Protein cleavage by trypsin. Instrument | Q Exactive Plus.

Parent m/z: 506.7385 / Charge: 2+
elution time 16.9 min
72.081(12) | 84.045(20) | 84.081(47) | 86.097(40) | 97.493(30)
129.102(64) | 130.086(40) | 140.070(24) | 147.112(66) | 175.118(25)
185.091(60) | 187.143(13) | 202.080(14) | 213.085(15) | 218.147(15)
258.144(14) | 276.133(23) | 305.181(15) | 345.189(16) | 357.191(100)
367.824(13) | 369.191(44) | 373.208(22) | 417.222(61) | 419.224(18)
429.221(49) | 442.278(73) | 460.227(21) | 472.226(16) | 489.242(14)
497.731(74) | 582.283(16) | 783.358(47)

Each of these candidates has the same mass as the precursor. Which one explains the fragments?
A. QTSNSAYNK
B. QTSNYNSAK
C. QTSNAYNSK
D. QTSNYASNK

Result: B, QTSNYNSAK. Counting the matched b and y ions gives 3 for A, 6 for B, 3 for C and 4 for D.

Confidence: 99%
Identified fragments: 497.731 is precursor-H2O++, 147.112 is y1+, 129.102 is y1-H2O+, 783.358 is y7+, 84.081 is immonium K-NH3, 130.086 is y1-NH3+, 84.045 is immonium Q-NH3, 419.224 is y4+, 582.283 is y5+, 213.085 is b2-NH3+, 218.147 is y2+, 305.181 is y3+